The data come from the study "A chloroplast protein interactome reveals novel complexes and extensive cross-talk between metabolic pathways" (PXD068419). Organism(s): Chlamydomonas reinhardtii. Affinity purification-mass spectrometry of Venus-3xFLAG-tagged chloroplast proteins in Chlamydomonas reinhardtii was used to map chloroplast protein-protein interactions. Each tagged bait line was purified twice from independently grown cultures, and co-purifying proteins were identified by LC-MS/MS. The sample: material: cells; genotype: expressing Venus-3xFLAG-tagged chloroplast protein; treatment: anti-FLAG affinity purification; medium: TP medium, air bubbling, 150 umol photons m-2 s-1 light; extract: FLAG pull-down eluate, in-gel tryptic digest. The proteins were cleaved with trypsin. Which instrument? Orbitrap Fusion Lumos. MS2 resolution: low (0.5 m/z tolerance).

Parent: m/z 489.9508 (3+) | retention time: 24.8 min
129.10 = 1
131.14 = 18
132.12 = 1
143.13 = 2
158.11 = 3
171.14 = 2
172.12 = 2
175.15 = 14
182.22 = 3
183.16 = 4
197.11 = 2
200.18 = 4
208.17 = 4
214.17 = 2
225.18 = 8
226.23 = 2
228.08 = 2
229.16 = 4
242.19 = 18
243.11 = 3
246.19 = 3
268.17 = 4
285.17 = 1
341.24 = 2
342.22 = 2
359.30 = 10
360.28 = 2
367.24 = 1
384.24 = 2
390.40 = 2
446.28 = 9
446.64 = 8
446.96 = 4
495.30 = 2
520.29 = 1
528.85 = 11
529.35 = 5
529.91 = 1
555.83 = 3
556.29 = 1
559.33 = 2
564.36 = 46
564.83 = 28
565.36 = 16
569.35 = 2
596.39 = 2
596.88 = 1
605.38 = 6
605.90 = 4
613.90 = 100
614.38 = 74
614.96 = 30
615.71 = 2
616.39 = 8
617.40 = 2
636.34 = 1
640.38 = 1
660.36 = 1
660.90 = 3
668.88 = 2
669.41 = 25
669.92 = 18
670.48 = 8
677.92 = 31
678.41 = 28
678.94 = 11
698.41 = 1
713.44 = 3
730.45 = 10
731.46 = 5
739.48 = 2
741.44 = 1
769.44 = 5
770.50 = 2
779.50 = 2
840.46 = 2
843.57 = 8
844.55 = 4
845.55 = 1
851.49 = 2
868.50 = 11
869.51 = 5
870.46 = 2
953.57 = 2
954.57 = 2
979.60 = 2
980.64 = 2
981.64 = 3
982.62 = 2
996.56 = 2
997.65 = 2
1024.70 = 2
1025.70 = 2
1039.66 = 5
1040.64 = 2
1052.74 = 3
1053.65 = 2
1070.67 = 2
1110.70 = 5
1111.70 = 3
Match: IQVAGRLNGAEIAR
Certainty: almost certain, 99%
Formula: C62H110N22O19
Theoretical neutral mass: 1466.8318 Da
Precursor error: -0.8 ppm
Explained intensity: 43%
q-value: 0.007
Organism: Chlamydomonas reinhardtii
Annotation: 175.15 -> y1, 246.19 -> y2, 359.30 -> y3, 616.39 -> y6, 730.45 -> y7, 843.57 -> y8, 528.85 -> y10(2+), 564.36 -> y11(2+), 613.90 -> y12(2+), 677.92 -> y13(2+), 242.19 -> b2, 158.11 -> y1-NH3, 229.16 -> y2-NH3, 713.44 -> y7-NH3, 981.64 -> y9-H2O, 1039.66 -> y10-NH3, 1110.70 -> y11-NH3, 225.18 -> b2-NH3, 214.17 -> a2, 446.28 -> b9-H2O(2+) or y13-H2O(3+), 360.28 -> y3 iso1, 617.40 -> y6 iso1, 731.46 -> y7 iso1, 844.55 -> y8 iso1, 1040.64 -> y10-NH3 iso1, 1111.70 -> y11-NH3 iso1